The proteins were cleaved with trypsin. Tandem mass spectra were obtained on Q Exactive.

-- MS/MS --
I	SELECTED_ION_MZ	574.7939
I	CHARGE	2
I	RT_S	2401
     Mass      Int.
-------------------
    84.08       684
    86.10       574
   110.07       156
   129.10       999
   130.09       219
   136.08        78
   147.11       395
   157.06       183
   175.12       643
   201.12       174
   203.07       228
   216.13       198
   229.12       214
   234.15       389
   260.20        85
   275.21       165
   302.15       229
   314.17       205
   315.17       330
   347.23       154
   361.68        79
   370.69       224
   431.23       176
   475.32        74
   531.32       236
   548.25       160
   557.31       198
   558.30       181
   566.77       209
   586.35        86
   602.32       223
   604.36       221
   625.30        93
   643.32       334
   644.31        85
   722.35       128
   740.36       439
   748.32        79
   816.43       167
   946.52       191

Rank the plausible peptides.
SDDNIESIKK (prob. 99%)

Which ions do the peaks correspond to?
{"y1-H2O": 129.10, "K-NH3 immonium": 84.08, "L/I immonium": 86.10, "y1": 147.11, "b2": 203.07, "y5": 604.36, "y1-NH3": 130.09, "y8": 946.52, "y2": 275.21, "y5-H2O": 586.35, "y4": 475.32}

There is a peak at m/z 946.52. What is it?
Peak at m/z 946.52, assigned y8: the last 8 residues (DNIESIKK), charge 1+.